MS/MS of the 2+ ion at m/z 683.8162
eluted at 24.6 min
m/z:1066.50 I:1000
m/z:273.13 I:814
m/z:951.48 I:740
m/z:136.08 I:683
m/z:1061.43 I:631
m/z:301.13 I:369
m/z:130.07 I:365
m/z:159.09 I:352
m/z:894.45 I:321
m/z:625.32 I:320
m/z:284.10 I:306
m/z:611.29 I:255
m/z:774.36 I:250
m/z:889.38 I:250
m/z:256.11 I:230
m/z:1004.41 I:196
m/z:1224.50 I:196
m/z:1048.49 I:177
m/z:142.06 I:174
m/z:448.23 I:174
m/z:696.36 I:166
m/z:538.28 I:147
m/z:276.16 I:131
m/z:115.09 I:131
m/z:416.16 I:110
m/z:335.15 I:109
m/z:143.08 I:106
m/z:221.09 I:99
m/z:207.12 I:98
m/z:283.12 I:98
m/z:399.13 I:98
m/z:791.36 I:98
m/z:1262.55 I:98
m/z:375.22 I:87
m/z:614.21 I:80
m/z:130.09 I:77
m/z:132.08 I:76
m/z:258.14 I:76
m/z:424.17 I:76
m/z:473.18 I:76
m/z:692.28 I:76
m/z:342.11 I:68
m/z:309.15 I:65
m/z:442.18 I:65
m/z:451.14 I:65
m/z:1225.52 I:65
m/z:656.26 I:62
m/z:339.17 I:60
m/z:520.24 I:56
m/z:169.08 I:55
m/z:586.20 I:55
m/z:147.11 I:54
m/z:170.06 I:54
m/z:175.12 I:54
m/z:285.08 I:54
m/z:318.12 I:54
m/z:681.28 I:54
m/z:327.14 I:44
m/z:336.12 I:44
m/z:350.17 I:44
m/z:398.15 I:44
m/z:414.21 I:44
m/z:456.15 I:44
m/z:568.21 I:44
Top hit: NWDGPTASYVEK
Certainty: 99%
Next best: none
Modifications: none
Explained intensity: 56%
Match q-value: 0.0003
Protein: Fructose-1,6-bisphosphatase, cytosolic (LOC101493514, A0A1S2Z7W8)
Residues: 221-232
Organism: Cicer arietinum
Neutral mass: 1365.618 Da
Fragment assignments:
1066.50  y10
273.13  a2
951.48  y9
136.08  imm Y
301.13  b2
159.09  imm W
894.45  y8
625.32  y5
284.10  b2-NH3
1048.49  y10-H2O
696.36  y6
538.28  y4
276.16  y2
416.16  b3
283.12  b2-H2O
399.13  b3-NH3
375.22  y3
258.14  y2-H2O
473.18  b4
520.24  internal PTASY
350.17  internal SYV
398.15  b3-H2O
456.15  b4-NH3

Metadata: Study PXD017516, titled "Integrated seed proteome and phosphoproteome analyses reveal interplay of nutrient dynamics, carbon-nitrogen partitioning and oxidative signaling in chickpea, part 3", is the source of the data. The sample is from Cicer arietinum. The peptides come from proteins digested with trypsin. Instrument: TripleTOF 6600.